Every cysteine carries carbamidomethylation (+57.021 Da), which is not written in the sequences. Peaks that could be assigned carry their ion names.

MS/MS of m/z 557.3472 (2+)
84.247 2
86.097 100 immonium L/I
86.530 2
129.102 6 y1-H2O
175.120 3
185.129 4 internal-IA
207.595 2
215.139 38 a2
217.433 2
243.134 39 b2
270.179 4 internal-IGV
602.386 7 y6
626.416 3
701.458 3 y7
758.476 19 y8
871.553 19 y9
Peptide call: IEIGVIASLAK (prob. 0.90)
Modifications: none | Formula: C51H92N12O15 | Theoretical neutral mass: 1112.6805 Da | Precursor mass error: -0.6 ppm | Backbone bonds with an ion: 4 of 10 | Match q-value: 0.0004 | From protein: Triose-phosphate isomerase (tpiA, A0A060HJH7) | Protein positions: 101-111 | Measured neutral mass: 1112.680 Da

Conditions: Organism: Nitrososphaera viennensis EN76. Recorded for this sample: strain: EN76; material: cells; treatment: copper limitation (TETA chelator); time: 13 days; extract: TRIzol protein extract. Digestion was done with trypsin. The spectra were recorded on Q Exactive Plus. Peaks come from MaxQuant's processed lists, in which most multiply charged fragments are given as 1+.